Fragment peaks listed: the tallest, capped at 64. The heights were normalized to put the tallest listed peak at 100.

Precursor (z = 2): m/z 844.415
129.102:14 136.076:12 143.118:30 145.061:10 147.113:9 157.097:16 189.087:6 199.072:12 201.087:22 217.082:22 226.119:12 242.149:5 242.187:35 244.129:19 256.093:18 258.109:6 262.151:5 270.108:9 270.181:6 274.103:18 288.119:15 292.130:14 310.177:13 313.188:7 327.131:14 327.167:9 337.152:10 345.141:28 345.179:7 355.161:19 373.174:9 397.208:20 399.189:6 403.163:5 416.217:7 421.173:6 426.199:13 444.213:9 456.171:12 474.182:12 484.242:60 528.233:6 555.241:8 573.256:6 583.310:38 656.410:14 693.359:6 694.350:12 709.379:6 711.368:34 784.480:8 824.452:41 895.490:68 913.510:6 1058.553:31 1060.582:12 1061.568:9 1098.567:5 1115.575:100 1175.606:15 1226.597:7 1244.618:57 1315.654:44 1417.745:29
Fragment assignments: 147.113 (y1 +K), 310.177 (y2 +Y), 397.208 (y3 +S), 484.242 (y4 +S), 583.310 (y5 +V), 711.368 (y6 +Q), 824.452 (y7 +L), 895.490 (y8 +A), 1058.553 (y9 +Y), 1115.575 (y10 +G), 1244.618 (y11 +E), 1315.654 (y12 +A), 157.097 (b2 +VG), 244.129 (b3 +S), 373.174 (b4 +E), 444.213 (b5 +A), 573.256 (b6 +E), 693.359 (y6-18), 1226.597 (y11-18), 226.119 (b3-18), 355.161 (b4-18), 426.199 (b5-18), 555.241 (b6-18), 129.102 (a2), 345.179 (a4), 416.217 (a5), 145.061 (internal GS), 189.087 (internal SE-28), 199.072 (internal SE-18), 201.087 (internal EA), 217.082 (internal SE), 242.149 (internal LQ), 256.093 (internal GSE-18), 258.109 (internal AEG), 270.108 (internal SEA-18), 274.103 (internal GSE), 288.119 (internal SEA), 292.130 (internal GYA), 313.188 (internal ALQ), 345.141 (internal GSEA), 421.173 (internal AEGY), 136.076 (imm(Y))
Possible sequences:
1. VGSEAEGYALQVSSYK, confident, 99%
Elemental formula: C74H114N18O27 | Backbone bonds with an ion: 14 of 15 | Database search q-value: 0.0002 | Measured neutral mass: 1686.815 Da

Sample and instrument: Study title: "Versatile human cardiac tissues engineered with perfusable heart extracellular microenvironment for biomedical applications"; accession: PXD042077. Organism of origin: Sus scrofa domesticus. Sample details: material: decellularized heart extracellular matrix hydrogel. Proteolysis: trypsin. Instrument = Q Exactive HF; fragmentation = HCD.